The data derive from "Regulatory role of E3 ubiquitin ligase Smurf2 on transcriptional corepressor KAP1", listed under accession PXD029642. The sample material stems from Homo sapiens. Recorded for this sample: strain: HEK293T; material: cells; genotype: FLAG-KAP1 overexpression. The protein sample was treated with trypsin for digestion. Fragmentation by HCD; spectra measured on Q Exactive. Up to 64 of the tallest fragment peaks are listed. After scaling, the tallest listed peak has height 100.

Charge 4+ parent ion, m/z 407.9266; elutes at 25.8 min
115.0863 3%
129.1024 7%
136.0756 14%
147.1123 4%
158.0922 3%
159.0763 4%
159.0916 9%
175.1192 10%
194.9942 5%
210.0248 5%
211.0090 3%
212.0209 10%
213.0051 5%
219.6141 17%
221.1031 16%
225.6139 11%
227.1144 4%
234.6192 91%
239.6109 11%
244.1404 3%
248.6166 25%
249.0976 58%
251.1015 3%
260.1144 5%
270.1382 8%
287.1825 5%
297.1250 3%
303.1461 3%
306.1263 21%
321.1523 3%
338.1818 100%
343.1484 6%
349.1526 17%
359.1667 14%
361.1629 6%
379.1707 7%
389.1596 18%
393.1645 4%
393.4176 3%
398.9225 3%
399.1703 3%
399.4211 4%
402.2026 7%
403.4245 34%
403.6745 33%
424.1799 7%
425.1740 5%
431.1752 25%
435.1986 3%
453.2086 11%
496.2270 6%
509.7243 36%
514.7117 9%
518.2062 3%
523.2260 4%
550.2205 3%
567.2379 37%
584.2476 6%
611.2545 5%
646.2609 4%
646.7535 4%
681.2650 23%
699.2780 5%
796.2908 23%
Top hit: SRDHDYRDMDYR
ID confidence: 0.99
Chemical formula: C66H97N23O24S
Precursor mass error: -1.5 ppm
Protein match: RNA-binding protein 10 (RBM10, P98175)
Organism: Homo sapiens
Observed mass: 1627.677 Da
Identified fragments:
136.0756: imm Y
158.0922: y1-NH3
175.1192: y1
227.1144: b2-NH3
239.6109: b4-H2O++
244.1404: b2
248.6166: b4++
297.1250: b5-H2O++
306.1263: b5++
321.1523: y2-NH3
338.1818: y2
349.1526: b8+++
359.1667: b3
403.4245: p-H2O++++
403.6745: p-NH3++++
424.1799: y9+++
431.1752: b10+++
435.1986: y3-H2O
453.2086: y3
496.2270: b4
509.7243: y7++
514.7117: b8-NH3++
518.2062: RDMD internal
523.2260: b8++
567.2379: y8++
584.2476: y4
611.2545: b5
646.2609: b10++
681.2650: y5-H2O
699.2780: y5